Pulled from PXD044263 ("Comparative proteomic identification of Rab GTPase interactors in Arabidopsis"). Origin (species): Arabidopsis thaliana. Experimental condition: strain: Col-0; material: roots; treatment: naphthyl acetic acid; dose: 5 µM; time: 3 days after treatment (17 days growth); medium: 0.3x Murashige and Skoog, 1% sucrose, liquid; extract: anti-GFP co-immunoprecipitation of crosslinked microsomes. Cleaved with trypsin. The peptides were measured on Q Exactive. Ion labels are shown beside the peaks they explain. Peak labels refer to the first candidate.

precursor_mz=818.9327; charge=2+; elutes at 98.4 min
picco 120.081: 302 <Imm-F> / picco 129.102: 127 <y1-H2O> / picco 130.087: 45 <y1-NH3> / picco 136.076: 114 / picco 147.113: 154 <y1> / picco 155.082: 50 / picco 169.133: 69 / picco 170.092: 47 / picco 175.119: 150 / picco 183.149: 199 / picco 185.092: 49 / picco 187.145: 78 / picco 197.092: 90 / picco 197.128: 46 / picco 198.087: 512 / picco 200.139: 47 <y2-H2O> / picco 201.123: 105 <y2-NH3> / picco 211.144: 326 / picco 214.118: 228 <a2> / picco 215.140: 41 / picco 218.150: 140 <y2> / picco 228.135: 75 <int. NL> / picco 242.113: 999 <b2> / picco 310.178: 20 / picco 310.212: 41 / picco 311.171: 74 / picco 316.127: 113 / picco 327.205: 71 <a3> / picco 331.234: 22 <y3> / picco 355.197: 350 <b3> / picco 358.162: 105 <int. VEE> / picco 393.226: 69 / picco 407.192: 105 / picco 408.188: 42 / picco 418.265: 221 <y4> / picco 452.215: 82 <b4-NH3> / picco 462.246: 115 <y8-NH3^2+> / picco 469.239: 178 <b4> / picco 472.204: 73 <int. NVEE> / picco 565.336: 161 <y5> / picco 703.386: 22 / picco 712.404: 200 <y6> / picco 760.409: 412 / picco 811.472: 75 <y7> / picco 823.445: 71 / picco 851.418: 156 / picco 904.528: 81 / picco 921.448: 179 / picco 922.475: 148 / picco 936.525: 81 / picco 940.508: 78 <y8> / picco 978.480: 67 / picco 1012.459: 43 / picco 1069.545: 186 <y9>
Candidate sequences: {"[Delta:H(2)C(2)]-TNLNVEEVFFSIAK": "85%"}
Precursor mass error: +0.0 ppm
Intensity explained: 54%
Bond coverage: 12 of 13
Observed mass: 1635.851 Da
Order taken from the database: T1-N2